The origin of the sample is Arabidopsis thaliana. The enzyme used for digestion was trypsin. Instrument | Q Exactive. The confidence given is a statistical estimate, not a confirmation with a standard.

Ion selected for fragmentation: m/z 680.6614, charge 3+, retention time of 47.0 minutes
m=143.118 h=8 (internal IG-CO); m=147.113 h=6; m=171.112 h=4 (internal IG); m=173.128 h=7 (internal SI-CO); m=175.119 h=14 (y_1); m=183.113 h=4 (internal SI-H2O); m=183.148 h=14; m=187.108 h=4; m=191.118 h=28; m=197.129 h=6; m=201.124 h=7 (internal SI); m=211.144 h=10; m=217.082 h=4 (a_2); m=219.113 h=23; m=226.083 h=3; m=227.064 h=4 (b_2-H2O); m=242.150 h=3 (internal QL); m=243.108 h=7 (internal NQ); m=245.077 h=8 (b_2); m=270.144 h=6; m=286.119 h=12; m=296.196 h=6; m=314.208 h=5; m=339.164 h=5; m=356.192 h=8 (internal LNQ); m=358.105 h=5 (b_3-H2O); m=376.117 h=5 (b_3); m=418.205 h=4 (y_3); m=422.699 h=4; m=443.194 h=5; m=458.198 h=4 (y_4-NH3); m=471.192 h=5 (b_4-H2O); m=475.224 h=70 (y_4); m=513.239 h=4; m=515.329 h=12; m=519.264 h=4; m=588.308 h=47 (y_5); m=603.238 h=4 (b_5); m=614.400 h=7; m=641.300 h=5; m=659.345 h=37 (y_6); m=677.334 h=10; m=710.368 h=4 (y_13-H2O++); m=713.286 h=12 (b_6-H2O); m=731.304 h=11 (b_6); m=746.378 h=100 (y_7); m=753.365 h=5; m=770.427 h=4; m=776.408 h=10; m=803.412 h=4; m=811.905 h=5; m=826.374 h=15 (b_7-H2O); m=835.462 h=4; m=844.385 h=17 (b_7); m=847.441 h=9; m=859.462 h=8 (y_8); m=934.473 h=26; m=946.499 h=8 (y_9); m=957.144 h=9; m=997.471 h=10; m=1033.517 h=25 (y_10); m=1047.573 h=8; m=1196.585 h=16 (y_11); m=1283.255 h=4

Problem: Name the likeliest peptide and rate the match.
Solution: EDMLNQLYSSISAIGNER - 99%

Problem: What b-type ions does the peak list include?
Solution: b2, b3, b5, b6 and b7.